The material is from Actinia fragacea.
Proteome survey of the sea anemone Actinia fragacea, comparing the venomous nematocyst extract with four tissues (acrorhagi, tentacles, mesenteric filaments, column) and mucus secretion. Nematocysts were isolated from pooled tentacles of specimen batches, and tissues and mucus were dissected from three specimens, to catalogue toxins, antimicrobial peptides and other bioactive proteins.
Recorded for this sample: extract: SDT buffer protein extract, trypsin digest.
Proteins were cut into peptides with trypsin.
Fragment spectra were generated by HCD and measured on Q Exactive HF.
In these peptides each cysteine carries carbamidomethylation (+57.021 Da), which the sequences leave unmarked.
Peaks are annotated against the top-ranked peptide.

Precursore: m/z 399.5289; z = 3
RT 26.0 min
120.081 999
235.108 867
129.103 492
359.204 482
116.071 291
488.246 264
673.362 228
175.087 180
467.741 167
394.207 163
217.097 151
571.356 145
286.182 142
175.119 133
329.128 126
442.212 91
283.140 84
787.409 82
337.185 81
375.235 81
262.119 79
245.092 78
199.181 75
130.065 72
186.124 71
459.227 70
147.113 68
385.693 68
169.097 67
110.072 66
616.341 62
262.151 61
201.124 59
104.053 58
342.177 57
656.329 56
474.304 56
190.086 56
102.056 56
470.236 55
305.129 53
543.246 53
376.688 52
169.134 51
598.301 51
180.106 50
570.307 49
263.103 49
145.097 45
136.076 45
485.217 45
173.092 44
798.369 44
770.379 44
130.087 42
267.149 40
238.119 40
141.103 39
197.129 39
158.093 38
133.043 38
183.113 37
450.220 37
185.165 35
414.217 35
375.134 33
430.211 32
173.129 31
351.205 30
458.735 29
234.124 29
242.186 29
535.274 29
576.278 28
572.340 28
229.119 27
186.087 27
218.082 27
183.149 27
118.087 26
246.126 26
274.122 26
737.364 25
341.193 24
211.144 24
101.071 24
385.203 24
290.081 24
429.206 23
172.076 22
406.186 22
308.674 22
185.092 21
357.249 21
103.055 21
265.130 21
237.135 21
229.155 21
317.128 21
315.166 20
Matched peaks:
| m/z | ion |
|---|---|
| 102.056 | immonium E |
| 120.081 | immonium F |
| 158.093 | y1-NH3 |
| 175.119 | y1 |
| 180.106 | y3²⁺ |
| 185.092 | int(PS) |
| 186.124 | int(GK) |
| 234.124 | int(FN-CO) |
| 235.108 | a2 |
| 245.092 | b2-H2O |
| 262.119 | int(FN) |
| 262.151 | y2 |
| 263.103 | b2 |
| 308.674 | y5²⁺ |
| 315.166 | int(GKE) |
| 337.185 | y6²⁺ |
| 341.193 | y3-H2O |
| 342.177 | y3-NH3 |
| 359.204 | y3 |
| 385.203 | y7-H2O²⁺ |
| 385.693 | y7-NH3²⁺ |
| 394.207 | y7²⁺ |
| 429.206 | int(NGKE) |
| 458.735 | y8-H2O²⁺ |
| 459.227 | y8-NH3²⁺ |
| 467.741 | y8²⁺ |
| 470.236 | y4-H2O |
| 488.246 | y4 |
| 616.341 | y5 |
| 673.362 | y6 |
| 770.379 | y7-NH3 |
| 787.409 | y7 |
Potential peptides: {"DFFNGKEPSR": "secure, 99%"}
Mass error: +2.2 ppm
Matched intensity: 53%
Bond coverage: 8 of 9
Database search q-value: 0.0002
Protein: Endoplasmic reticulum chaperone BIP (LOC116298213, A0A6P8IAZ2)
Protein positions: 384-393
Order not fixed by the main ion series: D1-F2